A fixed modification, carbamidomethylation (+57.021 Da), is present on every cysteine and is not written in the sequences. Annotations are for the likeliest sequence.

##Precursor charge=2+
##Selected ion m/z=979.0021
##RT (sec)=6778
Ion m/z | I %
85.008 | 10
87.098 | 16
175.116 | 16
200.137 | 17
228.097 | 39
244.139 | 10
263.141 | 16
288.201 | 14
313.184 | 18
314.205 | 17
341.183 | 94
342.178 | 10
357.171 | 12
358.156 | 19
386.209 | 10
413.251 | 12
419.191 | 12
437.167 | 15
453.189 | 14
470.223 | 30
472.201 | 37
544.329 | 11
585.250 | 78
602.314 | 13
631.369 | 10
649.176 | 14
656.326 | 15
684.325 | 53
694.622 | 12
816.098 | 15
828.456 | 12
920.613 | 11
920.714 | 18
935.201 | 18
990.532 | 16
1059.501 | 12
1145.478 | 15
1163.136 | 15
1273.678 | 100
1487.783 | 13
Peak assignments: 175.116 y1 | 288.201 y2 | 631.369 y5 | 990.532 y8 | 1273.678 y11 | 1487.783 y13 | 228.097 b2 | 341.183 b3 | 470.223 b4 | 585.250 b5 | 684.325 b6 | 313.184 a3 | 656.326 a6 | 472.201 int(NLED)
Putative IDs:
1) (ac)-ANLEDVPSVDLMTELLR, 99%
Modified residues: acetylation on the N-terminus
Formula: C84H141N21O30S
Theoretical neutral mass: 1955.9874 Da
Share of listed intensity explained: 60%
Cleavages seen: 9 of 16
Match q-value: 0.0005
Order not shown by the fragments: A1-N2, P7-V9, D10-M12, T13-L15

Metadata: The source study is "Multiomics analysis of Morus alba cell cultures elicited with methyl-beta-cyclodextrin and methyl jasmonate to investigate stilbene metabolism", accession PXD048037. The biological source of the sample is Morus alba. Digestion enzyme: trypsin. The fragmentation method was CID, and the measurements were made on 6550 iFunnel Q-TOF LC/MS.